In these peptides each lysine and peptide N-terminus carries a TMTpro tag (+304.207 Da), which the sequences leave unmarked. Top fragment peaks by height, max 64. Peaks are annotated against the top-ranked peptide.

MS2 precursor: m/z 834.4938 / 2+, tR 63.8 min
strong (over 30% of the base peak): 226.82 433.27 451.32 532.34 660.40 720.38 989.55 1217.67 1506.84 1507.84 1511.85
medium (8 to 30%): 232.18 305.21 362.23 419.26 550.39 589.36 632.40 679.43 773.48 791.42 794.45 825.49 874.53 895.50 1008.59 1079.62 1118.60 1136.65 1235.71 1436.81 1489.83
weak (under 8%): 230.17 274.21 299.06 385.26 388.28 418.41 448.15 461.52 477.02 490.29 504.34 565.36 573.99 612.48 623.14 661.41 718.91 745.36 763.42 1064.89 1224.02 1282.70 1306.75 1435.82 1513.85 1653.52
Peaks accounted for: y1 451.32; b5 660.40; b2 433.27; b3 532.34; b8 989.55; b10 1217.67; y3 679.43; b9 1118.60; b6 773.48; y5 895.50; y8 1136.65; y2 550.39; y6 1008.59; y4 794.45; tag ion 305.21; b4 589.36; b1 362.23; y9 1235.71; b7 874.53; y7 1079.62; a5 632.40; p-H2O^2 825.49; a3 504.34; y3-H2O 661.41; y10 1306.75
First choice: GAVGALTDEVK [99%]
Elemental formula: C61[13C]14H128N14[15N]4O23
Mass error: -1.2 ppm
Explained intensity: 52%
Residues the ladder does not order: none

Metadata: Protease: trypsin. The data come from Orbitrap Fusion Lumos.